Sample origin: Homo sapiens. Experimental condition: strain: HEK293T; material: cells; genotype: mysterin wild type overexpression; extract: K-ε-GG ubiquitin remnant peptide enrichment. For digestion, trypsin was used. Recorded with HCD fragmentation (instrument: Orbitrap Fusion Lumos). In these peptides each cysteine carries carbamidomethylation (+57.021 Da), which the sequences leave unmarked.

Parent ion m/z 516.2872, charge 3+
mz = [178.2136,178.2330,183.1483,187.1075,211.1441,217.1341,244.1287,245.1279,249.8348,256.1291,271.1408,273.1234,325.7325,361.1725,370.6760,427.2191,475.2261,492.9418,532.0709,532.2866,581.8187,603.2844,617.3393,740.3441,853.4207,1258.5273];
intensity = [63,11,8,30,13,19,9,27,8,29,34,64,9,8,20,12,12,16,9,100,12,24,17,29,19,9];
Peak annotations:
y9(2+): 532.2866
y6: 740.3441
y5: 603.2844
y6(2+): 370.6760
y7: 853.4207
y11(2+): 617.3393
internal PL: 211.1441
y4: 475.2261
y7(2+): 427.2191
y10(2+): 581.8187
internal PL-CO: 183.1483
Peptide: AK[GG]AVPLIHQEGNR (confident, 99%)
Modifications: a diglycine remnant of ubiquitin on K2 | Elemental formula: C66H111N23O20 | Calculated monoisotopic mass: 1545.8376 Da | Mass error: +1.4 ppm | Bond coverage: 7 of 12 | Protein match: AH receptor-interacting protein (AIP, O00170) | Position in protein: 176-188 | Protein's organism: Homo sapiens | Observed mass: 1545.840 Da | Order not fixed by the main ion series: A1-K2, P5-L6, E10-R13